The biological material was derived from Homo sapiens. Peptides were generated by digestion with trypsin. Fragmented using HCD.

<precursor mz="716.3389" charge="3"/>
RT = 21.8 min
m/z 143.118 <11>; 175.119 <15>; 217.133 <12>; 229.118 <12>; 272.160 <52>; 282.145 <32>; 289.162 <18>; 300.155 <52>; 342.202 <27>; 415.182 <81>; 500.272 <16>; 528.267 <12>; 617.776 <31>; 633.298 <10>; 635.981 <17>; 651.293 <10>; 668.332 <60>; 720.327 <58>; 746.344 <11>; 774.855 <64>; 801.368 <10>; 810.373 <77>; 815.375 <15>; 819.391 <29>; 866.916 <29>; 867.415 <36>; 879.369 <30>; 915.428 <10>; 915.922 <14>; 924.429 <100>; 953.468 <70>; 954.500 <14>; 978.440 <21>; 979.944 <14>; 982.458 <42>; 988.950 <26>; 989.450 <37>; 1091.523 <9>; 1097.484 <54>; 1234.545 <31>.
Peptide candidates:
1) (+42.01)-KEDLAGGSLHDYVSNTENR - 98%
Monoisotopic mass: 2145.9927 Da
Precursor mass error: +1.0 ppm
Cleavages seen: 14 of 18
Taxon: Homo sapiens
Observed mass: 2145.995 Da
Residues the ladder does not order: G7-L9, N15-E17
Peaks accounted for:
143.118 → a1+
175.119 → y1+
229.118 → internal DL
272.160 → a2+
282.145 → b2-H2O+
289.162 → y2+
300.155 → b2+
415.182 → b3+
500.272 → a4+
528.267 → b4+
617.776 → y10++
633.298 → y5+
720.327 → y6+
746.344 → y13++
774.855 → y14++
801.368 → y15-H2O++
810.373 → y15++
819.391 → y7+
866.916 → y16++
867.415 → y16++ 13C
915.428 → y17-H2O++
915.922 → y17-NH3++
924.429 → y17++
978.440 → b18-NH3++
979.944 → y18-H2O++
982.458 → y8+
988.950 → y18++
989.450 → y18++ 13C
1097.484 → y9+
1234.545 → y10+